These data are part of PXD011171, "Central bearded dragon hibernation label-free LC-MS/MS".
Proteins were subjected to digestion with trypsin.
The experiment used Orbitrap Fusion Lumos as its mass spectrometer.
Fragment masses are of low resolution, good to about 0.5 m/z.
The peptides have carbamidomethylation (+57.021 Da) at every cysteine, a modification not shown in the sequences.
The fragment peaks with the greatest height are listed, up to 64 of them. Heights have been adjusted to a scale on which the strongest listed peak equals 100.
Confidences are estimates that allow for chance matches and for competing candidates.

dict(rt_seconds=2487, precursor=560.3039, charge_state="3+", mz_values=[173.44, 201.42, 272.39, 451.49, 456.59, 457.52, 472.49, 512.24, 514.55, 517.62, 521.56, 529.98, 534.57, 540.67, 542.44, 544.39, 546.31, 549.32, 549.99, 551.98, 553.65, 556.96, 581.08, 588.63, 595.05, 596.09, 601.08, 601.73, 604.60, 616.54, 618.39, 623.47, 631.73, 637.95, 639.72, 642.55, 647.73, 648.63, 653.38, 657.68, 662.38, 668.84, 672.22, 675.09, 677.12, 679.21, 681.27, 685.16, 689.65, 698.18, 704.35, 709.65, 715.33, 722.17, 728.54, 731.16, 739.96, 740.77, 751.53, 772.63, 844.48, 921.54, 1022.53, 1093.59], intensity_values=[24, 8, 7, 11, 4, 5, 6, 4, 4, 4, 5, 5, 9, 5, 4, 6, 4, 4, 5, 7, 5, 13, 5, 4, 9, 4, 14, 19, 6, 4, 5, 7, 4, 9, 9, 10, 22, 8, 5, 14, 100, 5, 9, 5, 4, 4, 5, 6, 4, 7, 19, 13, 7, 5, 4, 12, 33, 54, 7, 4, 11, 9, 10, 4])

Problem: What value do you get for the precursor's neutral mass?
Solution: Applying (m/z − 1.00728) × 3 yields 1677.890 Da.

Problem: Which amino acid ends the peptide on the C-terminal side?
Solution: Lysine, written K.

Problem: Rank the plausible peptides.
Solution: {"SIALSNATGLSSNKTSK": "firm, 99%"}

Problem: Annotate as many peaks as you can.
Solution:
ion	m/z
b2	201.42
b3	272.39
b5	472.49
b12^2	551.98
y12^2	604.60
b7	657.68
y14^2	704.35
y15-H2O^2	731.16
y15^2	739.96
y7	751.53
y9	921.54
y10	1022.53
y11	1093.59

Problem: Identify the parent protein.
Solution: Metabotropic glycine receptor (GPR158, A0A6J0U8M7), residues 1182 to 1198.